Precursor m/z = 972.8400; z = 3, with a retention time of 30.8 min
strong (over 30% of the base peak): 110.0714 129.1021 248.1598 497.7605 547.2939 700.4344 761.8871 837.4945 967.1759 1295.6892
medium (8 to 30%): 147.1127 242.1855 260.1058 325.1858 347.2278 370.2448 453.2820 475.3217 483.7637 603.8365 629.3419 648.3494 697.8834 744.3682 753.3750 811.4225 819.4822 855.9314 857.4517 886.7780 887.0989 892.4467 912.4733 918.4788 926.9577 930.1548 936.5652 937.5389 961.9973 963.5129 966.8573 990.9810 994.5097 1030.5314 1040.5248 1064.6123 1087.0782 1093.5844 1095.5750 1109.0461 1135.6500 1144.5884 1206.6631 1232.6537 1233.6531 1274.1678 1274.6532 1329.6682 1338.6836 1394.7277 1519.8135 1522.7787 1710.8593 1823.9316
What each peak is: y1 147.1127, y2 248.1598, y3 347.2278, y4 475.3217, y6 700.4344, y7 837.4945, y8 936.5652, y9 1064.6123, y10 1135.6500, y11 1295.6892, y11^2 648.3494, y12^2 697.8834, y15 1710.8593, y15^2 855.9314, y16 1823.9316, y16^2 912.4733, y17^2 961.9973, y18^2 1030.5314, y19^2 1087.0782, y20^2 1144.5884, y23^3 892.4467, y24^2 1394.7277, b2 242.1855, b3 370.2448, b5 629.3419, b6 744.3682, b7 857.4517, b8 994.5097, b8^2 497.7605, b9 1093.5844, b9^2 547.2939, b10 1206.6631, b10^2 603.8365, b13 1522.7787, b13^2 761.8871, b14^2 811.4225, b16^2 926.9577, b17^2 990.9810, b18^2 1040.5248, b19^2 1109.0461, y1-H2O 129.1021, y7-H2O 819.4822, y23-NH3^2 1329.6682, b13-NH3^2 753.3750, precursor-NH3^3 967.1759, internal C[Carbamidomethyl]V 260.1058, internal PQKV 453.2820, H immonium 110.0714
Top hit: KLQC[Carbamidomethyl]VDLHVISNDVC[Carbamidomethyl]AQVHPQKVTK
Estimated confidence: secure
Close rivals: none found
Elemental formula: C125H210N38O38S2
Precursor mass error: -4.4 ppm
Bonds covered: 20 of 24
From protein: Prostate-specific antigen (KLK3, P07288)
Residues the ladder does not order: C4-V5, S11-D13, P20-Q21

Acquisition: Sampled organism(s): Homo sapiens. Fragmentation technique: HCD.